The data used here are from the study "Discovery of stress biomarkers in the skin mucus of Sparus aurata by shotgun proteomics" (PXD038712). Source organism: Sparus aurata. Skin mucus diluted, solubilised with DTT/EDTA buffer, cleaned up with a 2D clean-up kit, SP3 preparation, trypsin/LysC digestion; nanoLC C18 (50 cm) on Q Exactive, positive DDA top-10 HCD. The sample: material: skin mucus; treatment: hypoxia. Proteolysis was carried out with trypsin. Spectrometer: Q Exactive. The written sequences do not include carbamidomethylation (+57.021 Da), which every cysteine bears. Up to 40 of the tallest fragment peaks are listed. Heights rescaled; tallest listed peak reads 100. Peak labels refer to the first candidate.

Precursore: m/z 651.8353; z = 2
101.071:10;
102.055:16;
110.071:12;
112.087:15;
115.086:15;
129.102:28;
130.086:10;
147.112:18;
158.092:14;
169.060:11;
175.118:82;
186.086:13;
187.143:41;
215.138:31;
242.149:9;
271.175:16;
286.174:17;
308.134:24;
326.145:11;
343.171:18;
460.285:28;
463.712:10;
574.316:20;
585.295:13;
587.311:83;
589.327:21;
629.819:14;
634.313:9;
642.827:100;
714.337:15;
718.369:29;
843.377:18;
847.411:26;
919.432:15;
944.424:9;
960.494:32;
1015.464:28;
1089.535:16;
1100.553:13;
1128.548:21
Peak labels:
175.118,y1 +R
460.285,y4 +TAL
589.327,y5 +E
718.369,y6 +E
847.411,y7 +E
960.494,y8 +L
587.311,y10++ +GR
343.171,b3 +EGR
585.295,b5 +LE
714.337,b6 +E
843.377,b7 +E
944.424,b8 +T
1015.464,b9 +A
1128.548,b10 +L
158.092,y1-NH3
271.175,y2-NH3
169.060,b2-H2O
326.145,b3-NH3
463.712,b8-H2O++
102.055,a1
1100.553,a10
642.827,parent-H2O++
286.174,internal TAL
112.087,imm. R-NH3
Candidate sequences:
#1 EGRLEEETALR [0.99]
Mods: none
Monoisotopic mass: 1301.6575 Da
Precursor mass error: -1.1 ppm
Backbone bonds with an ion: 9 of 10
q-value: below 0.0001